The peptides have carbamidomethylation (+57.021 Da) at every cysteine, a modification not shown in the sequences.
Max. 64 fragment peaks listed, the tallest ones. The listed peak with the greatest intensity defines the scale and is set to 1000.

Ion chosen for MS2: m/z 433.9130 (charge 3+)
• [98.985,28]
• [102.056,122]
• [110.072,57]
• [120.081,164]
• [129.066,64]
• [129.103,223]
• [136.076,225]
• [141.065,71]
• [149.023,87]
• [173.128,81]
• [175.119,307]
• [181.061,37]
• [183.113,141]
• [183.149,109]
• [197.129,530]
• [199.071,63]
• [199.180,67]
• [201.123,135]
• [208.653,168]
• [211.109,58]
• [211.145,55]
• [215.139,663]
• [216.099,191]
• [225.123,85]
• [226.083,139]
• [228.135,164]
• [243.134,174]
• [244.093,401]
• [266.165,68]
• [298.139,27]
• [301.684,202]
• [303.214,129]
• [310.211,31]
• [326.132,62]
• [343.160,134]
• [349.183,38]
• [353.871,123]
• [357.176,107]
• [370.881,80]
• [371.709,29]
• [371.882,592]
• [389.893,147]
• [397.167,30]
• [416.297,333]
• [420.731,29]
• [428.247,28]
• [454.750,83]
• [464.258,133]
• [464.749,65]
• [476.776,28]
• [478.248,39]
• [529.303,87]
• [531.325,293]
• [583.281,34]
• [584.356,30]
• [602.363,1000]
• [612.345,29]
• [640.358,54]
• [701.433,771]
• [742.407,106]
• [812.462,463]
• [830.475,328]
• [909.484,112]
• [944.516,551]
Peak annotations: 175.119 -> y1 +R; 303.214 -> y2 +K; 416.297 -> y3 +L; 208.653 -> y3²⁺; 531.325 -> y4 +D; 266.165 -> y4²⁺; 602.363 -> y5 +A; 301.684 -> y5²⁺; 701.433 -> y6 +V; 830.475 -> y7 +E; 944.516 -> y8 +N; 529.303 -> y9²⁺ +I; 243.134 -> b2 +EL; 584.356 -> y5-H2O; 812.462 -> y7-H2O; 225.123 -> b2-H2O; 102.056 -> a1; 215.139 -> a2; 216.099 -> internal-NE-CO; 226.083 -> internal-NE-H2O; 228.135 -> internal-IN; 244.093 -> internal-NE; 343.160 -> internal-NEV; 357.176 -> internal-INE
Match: ELINEVADLKR, probability 0.99
Modifications: none | Chemical formula: C56H98N16O19 | Calculated monoisotopic mass: 1298.7194 Da | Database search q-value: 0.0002 | Observed mass: 1298.717 Da | Stretches of unproven order: E1-L2

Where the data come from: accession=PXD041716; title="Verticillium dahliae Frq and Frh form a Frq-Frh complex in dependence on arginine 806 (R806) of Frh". Derived from Verticillium dahliae JR2. Mycelia grown 2 days in simulated xylem medium in light; GFP-trap pull-down; chloroform-methanol extraction; trypsin digestion with RapiGest; StageTip cleanup; LC-MS/MS on Q Exactive HF (HCD); MaxQuant/Perseus label-free analysis. Recorded for this sample: strain: JR2; material: mycelium; medium: simulated xylem medium; time: 2 days; extract: GFP pull-down eluate. Proteins were proteolysed with trypsin. Spectra from Q Exactive HF. Processing: isotope clusters collapsed and converted to charge 1; other peaks left as measured.